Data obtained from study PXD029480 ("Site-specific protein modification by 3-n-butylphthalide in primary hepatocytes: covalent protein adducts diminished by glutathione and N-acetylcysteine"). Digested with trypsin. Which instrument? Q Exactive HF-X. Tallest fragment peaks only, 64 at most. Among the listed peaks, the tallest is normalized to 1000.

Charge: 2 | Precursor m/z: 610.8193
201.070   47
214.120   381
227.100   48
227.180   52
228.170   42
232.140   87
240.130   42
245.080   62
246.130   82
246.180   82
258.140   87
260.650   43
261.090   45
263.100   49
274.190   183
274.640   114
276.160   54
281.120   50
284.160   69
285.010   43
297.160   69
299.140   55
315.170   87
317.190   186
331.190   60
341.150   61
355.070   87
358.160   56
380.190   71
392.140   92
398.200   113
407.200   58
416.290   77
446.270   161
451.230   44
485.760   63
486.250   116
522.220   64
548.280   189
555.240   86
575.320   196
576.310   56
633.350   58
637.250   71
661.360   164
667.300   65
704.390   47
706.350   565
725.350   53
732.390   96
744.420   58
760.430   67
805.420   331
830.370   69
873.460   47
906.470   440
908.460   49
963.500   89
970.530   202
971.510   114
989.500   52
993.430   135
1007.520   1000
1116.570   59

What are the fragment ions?
214.120: b2+, 232.140: y2+, 261.090: internal ME, 297.160: b3-H2O+, 315.170: b3+, 398.200: b4-H2O+, 446.270: y4+, 575.320: y5+, 706.350: y6+, 805.420: y7+, 906.470: y8+, 989.500: b9+, 1007.520: y9+

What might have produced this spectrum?
NVTTVMETIGR (prob. 0.99)

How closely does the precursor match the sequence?
Error +0.8 ppm vs. calculated m/z 610.8188.

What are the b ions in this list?
b2, b3 and b9.